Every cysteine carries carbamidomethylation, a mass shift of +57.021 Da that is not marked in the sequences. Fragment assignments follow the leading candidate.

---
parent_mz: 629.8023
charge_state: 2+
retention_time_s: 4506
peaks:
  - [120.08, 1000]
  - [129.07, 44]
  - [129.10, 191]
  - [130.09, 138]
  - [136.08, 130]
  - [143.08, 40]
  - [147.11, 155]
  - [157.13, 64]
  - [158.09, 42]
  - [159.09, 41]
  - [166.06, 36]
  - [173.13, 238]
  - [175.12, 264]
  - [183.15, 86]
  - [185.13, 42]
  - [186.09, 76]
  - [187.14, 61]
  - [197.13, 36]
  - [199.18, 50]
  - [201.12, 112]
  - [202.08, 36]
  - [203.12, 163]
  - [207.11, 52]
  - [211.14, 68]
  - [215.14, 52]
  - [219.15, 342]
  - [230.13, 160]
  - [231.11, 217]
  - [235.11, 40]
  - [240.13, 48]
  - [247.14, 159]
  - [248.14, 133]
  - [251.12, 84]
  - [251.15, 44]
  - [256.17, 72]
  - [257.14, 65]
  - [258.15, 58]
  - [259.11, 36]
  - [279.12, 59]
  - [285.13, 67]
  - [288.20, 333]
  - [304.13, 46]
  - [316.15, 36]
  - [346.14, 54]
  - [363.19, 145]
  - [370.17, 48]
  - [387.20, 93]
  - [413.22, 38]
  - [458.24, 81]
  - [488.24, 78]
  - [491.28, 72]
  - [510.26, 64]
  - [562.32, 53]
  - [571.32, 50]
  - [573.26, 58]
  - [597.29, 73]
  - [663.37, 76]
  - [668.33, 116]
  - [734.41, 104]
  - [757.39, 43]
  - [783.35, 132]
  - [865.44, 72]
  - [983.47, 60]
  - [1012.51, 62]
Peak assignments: 147.11 -> y1, 363.19 -> y3, 510.26 -> y4, 597.29 -> y5, 668.33 -> y6, 783.35 -> y7, 983.47 -> y9, 129.10 -> y1-H2O, 130.09 -> y1-NH3, 258.15 -> y2-H2O, 259.11 -> b2-NH3, 346.14 -> b3-NH3, 458.24 -> b4-H2O, 573.26 -> b5-H2O, 248.14 -> a2, 316.15 -> internal SLD, 120.08 -> imm F
Candidate sequences:
1. QFSLDASFSEK (prob. 0.99)
Chemical formula: C56H83N13O20; Monoisotopic mass: 1257.5877 Da
Apparently also in the isolation window: FVFMATASGTVK (2+, m/z 629.83): 247.14 -> b2, 491.28 -> y5, 562.32 -> y6, 663.37 -> y7, 734.41 -> y8, 865.44 -> y9, 1012.51 -> y10

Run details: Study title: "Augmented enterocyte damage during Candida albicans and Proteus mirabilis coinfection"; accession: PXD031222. The study's record names Candida albicans and Proteus mirabilis HI4320. Recorded for this sample: strain: HI4320; medium: KBM cell culture medium; treatment: none (unconditioned medium); time: 5 h. Digested with trypsin. Spectra were acquired on Q Exactive HF.